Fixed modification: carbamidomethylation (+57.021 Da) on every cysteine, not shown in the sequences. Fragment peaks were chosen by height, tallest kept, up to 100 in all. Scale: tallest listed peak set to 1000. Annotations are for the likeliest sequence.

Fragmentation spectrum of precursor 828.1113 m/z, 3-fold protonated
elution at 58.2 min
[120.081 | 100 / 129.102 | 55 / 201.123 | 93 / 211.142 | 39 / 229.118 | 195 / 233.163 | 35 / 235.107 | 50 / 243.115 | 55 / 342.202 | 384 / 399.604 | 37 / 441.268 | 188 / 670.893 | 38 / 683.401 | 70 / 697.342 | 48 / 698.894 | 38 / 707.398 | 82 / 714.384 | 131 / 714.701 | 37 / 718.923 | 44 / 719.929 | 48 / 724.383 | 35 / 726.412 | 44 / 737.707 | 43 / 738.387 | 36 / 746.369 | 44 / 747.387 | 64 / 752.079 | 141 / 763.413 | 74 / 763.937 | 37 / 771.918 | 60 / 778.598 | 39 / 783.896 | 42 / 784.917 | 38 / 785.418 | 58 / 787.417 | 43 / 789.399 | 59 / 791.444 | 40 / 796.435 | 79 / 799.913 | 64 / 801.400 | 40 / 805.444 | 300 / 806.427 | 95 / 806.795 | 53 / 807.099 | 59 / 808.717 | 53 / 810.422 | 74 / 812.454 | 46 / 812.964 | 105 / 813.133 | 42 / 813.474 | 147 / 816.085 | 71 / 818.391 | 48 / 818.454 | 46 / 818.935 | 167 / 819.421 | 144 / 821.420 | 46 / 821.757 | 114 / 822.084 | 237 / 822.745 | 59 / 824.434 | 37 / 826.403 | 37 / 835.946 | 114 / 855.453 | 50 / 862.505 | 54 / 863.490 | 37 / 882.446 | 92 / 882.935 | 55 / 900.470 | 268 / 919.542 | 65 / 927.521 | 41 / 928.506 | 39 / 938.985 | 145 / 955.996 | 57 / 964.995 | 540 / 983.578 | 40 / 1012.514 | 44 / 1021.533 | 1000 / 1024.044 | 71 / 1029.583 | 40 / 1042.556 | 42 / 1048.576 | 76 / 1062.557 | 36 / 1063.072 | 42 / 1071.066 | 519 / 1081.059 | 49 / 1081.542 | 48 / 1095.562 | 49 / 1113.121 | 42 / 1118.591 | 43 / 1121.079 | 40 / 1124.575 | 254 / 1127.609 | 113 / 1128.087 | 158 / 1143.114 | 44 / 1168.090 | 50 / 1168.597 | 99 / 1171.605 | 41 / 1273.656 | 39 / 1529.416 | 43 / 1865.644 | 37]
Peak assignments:
  707.398 y13++
  771.918 y14++ +E
  835.946 y15++ +Q
  900.470 y16++ +E
  964.995 y17++ +E
  1021.533 y18++ +L
  1071.066 y19++ +V
  714.384 y19+++
  1127.609 y20++ +L
  752.079 y20+++
  229.118 b2+ +DL
  342.202 b3+ +L
  441.268 b4+ +V
  683.401 b6+ +LE
  129.102 y1-H2O+
  763.413 y14-NH3++
  1062.557 y19-NH3++
  1124.575 b20-NH3++
  201.123 a2+
  120.081 immonium F
Proposed peptides: {"DLLVLEEQEGSVNFKFGVLFAK": "highly likely, 90%"}
PTMs: none | Molecular formula: C116H180N26O34 | Mass error: -1.4 ppm | Intensity explained: 47% | Bond coverage: 8 of 21 | Precursor neutral mass: 2481.312 Da

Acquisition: Experimental condition: run type: standard. Peptide fragmentation: HCD. The peptides are synthetic standards.